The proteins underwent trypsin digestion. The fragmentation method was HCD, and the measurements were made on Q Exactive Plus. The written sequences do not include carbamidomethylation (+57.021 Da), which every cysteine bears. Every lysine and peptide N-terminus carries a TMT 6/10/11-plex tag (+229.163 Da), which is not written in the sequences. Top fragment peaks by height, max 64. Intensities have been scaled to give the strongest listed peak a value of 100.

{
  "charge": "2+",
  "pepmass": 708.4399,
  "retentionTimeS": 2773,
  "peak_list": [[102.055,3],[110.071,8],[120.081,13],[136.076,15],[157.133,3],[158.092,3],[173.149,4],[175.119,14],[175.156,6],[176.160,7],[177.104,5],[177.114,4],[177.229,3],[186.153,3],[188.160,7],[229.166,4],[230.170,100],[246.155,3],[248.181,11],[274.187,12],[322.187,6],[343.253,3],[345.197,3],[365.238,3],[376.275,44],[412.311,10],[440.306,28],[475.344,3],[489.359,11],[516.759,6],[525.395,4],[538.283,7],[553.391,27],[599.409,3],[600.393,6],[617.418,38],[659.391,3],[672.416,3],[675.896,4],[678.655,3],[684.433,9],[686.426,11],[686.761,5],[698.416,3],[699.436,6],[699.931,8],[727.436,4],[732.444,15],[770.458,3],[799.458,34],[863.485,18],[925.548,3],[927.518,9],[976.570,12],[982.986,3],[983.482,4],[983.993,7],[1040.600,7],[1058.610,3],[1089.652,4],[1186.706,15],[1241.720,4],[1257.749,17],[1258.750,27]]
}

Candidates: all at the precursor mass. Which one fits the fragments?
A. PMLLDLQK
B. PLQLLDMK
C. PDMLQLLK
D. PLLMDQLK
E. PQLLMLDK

It's D: PLLMDQLK.

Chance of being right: 99%
Explained peaks: tag ion = 230.170; y1+ = 376.275; a2+ = 412.311; b2+ = 440.306; y2+ = 489.359; a3+ = 525.395; b3+ = 553.391; y3-H2O+ = 599.409; y3-NH3+ = 600.393; y3+ = 617.418; b4+ = 684.433; parent-H2O++ = 699.436; parent-NH3++ = 699.931; y4+ = 732.444; b5+ = 799.458; y5+ = 863.485; b6+ = 927.518; y6+ = 976.570; b7+ = 1040.600; y7+ = 1089.652